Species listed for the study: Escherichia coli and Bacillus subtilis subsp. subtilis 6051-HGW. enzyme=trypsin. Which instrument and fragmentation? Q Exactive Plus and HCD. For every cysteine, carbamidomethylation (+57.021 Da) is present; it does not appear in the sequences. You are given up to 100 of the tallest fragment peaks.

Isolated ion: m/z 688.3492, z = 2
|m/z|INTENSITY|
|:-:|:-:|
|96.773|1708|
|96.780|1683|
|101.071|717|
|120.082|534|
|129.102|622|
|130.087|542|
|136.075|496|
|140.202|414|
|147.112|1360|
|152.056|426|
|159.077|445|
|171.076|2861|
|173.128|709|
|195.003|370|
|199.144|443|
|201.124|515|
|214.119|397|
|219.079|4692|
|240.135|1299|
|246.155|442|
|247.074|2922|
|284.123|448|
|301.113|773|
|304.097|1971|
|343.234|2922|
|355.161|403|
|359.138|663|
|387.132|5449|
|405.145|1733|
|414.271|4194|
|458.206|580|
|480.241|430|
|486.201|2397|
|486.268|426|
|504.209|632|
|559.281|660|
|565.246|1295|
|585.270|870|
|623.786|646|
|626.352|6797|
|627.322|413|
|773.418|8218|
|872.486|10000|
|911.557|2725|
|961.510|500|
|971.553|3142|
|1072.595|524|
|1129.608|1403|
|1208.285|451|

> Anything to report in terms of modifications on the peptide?
No, none to report.

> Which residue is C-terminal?
It is lysine (K).

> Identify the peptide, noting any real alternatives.
DMGTVVFPDAPVK
P(correct): 99%

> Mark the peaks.
| m/z | ion |
|---|---|
| 120.082 | Imm-F |
| 129.102 | y1-H2O |
| 130.087 | y1-NH3 |
| 147.112 | y1 |
| 159.077 | internal GT |
| 173.128 | internal TV-CO |
| 199.144 | internal VV |
| 201.124 | internal TV |
| 219.079 | a2 |
| 247.074 | b2 |
| 284.123 | internal PDA |
| 304.097 | b3 |
| 343.234 | y3 |
| 387.132 | b4-H2O |
| 405.145 | b4 |
| 414.271 | y4 |
| 480.241 | internal PDAPV |
| 486.201 | b5-H2O |
| 504.209 | b5 |
| 585.270 | b6-H2O |
| 626.352 | y6 |
| 773.418 | y7 |
| 872.486 | y8 |
| 971.553 | y9 |
| 1072.595 | y10 |
| 1129.608 | y11 |

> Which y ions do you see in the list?
y1, y3, y4, y6, y7, y8, y9, y10 and y11.